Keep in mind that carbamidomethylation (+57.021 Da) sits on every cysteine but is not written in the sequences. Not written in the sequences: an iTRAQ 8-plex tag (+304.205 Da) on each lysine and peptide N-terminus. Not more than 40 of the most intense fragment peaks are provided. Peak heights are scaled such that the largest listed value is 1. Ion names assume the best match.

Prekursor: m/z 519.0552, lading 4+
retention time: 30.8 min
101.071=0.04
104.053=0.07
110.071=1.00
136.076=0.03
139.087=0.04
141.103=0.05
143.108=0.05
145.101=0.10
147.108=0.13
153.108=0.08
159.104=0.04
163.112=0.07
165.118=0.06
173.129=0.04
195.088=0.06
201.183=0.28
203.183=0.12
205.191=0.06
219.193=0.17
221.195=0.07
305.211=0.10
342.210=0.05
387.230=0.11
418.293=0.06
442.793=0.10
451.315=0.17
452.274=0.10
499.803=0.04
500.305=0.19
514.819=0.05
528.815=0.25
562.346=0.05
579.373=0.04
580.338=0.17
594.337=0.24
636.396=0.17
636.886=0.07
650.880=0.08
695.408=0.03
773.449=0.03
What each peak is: 451.315 y1, 579.373 y2, 636.396 y3, 773.449 y4, 387.230 y4++, 452.274 b1, 442.793 b2++, 500.305 b3++, 528.815 b4++, 594.337 b5++, 650.880 b6++, 562.346 y2-NH3, 195.088 HG internal, 101.071 imm(Q), 104.053 imm(M), 110.071 imm(H), 305.211 intact tag
Peptide candidates: {"FKN(deam)GMLHGQK": "98%"}
Mods: deamidation on N3 | Elemental formula: C72[13C]21H153N24[15N]3O23S | Share of listed intensity explained: 60% | Cleavages seen: 9 of 9 | Taxon: Capra hircus | Neutral mass: 2072.192 Da | Residues whose order the peaks leave open: none

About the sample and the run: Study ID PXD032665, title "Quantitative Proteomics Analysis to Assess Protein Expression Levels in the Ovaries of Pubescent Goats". Sample source (organism): Capra hircus. Recorded for this sample: strain: Anhui white goat; material: ovary; itraq mix: prepubertal and pubertal ovaries. Protein cleavage by trypsin. For these measurements the instrument was Q Exactive HF.